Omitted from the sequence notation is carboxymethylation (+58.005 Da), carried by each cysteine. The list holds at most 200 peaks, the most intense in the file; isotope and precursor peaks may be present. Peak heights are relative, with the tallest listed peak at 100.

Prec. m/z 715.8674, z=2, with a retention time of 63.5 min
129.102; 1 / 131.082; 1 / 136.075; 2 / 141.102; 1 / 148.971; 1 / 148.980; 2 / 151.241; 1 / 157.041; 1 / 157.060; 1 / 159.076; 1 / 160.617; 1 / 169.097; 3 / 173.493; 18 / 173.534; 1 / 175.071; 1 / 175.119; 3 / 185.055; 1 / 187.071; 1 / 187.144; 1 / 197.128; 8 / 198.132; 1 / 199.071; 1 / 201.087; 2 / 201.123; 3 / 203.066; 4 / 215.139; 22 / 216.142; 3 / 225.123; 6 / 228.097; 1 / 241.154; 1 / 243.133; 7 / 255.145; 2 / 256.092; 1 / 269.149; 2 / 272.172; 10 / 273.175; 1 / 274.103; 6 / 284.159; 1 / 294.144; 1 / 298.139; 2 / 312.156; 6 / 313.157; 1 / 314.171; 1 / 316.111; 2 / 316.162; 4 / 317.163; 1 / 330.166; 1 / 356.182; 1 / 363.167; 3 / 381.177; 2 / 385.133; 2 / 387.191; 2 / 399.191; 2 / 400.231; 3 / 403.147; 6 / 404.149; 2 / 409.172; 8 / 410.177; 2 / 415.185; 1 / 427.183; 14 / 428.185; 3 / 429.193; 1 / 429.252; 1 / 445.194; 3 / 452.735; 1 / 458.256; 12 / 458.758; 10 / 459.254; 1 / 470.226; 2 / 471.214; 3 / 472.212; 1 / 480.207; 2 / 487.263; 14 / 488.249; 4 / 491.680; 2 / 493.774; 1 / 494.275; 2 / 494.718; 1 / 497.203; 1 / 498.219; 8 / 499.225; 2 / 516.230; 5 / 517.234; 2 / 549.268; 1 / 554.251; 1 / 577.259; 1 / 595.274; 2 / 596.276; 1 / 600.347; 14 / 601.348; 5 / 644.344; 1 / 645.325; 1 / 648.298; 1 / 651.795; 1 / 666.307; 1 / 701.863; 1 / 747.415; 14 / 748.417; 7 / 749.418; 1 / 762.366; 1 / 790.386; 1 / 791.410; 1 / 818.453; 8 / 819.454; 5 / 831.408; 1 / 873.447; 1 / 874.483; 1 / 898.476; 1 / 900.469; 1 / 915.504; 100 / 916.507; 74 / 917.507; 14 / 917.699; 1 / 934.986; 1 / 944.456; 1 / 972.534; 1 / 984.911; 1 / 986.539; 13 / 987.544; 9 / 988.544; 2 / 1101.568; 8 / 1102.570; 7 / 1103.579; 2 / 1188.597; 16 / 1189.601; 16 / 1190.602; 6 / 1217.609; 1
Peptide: ELSDAPAFISQPR (99%)
Precursor mass error: +0.1 ppm
Bonds covered: 11 of 12
What each peak is:
  175.119 y1
  272.172 y2
  400.231 y3
  487.263 y4
  600.347 y5
  747.415 y6
  818.453 y7
  915.504 y8
  458.256 y8++
  986.539 y9
  493.774 y9++
  1101.568 y10
  1188.597 y11
  243.133 b2
  330.166 b3
  445.194 b4
  516.230 b5
  255.145 y2-NH3
  898.476 y8-NH3
  225.123 b2-H2O
  312.156 b3-H2O
  427.183 b4-H2O
  498.219 b5-H2O
  595.274 b6-H2O
  666.307 b7-H2O
  215.139 a2
  141.102 int. AP-CO
  159.076 int. DA-CO
  169.097 int. AP
  175.071 int. SD-CO
  185.055 int. SD-H2O
  187.071 int. DA
  201.123 int. LS
  203.066 int. SD
  256.092 int. SDA-H2O
  274.103 int. SDA
  387.191 int. LSDA
  429.252 int. PAFI
  644.344 int. PAFISQ
  216.142 a2 isotope
  273.175 y2 isotope
  313.157 b3-H2O isotope
  428.185 b4-H2O isotope
  458.758 y8++ isotope
  499.225 b5-H2O isotope
  517.234 b5 isotope
  596.276 b6-H2O isotope
  601.348 y5 isotope
  748.417 y6 isotope
  749.418 y6 2nd isotope
  819.454 y7 isotope
  916.507 y8 isotope
  917.507 y8 2nd isotope
  987.544 y9 isotope
  988.544 y9 2nd isotope
  1102.570 y10 isotope
  1103.579 y10 2nd isotope
  1189.601 y11 isotope
  1190.602 y11 2nd isotope

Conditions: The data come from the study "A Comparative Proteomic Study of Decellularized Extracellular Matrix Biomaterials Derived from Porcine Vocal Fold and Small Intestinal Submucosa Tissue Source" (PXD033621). Sample from Sus scrofa. Experimental condition: material: vocal fold; treatment: decellularized. The peptides result from digestion with trypsin. The mass spectrometer used for acquisition was Orbitrap Fusion.